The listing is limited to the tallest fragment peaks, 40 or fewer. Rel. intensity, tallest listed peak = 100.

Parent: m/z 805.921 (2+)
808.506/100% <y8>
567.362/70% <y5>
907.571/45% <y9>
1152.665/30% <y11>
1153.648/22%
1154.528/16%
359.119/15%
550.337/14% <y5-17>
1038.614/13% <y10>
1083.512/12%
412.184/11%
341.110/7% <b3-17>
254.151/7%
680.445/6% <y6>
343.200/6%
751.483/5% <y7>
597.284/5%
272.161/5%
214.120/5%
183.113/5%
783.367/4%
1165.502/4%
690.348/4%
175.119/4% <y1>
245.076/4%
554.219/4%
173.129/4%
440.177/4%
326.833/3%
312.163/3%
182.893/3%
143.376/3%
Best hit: ENNTNMVGAIPPVVR
Confidence in the match: 99%
Modified residues: none; Chemical formula: C68H115N21O22S; Calculated mass: 1609.8246 Da; Intensity explained: 67%; Backbone bonds with an ion: 8 of 14; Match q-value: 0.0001; Neutral mass: 1609.827 Da

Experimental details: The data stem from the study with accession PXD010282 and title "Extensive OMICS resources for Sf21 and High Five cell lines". Species listed for the study: Spodoptera frugiperda and Trichoplusia ni. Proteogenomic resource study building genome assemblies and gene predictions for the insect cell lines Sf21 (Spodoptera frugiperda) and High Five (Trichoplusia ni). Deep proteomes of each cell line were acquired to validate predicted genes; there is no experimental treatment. Conditions of this sample: strain: High Five; material: cells; extract: tryptic peptides, high pH reversed-phase prefractionated; method: MaxQuant Andromeda peak list, HCD FTMS. The proteins were cleaved with trypsin. Multiply charged fragments may be listed at their singly charged m/z, since the data were charge-deconvoluted.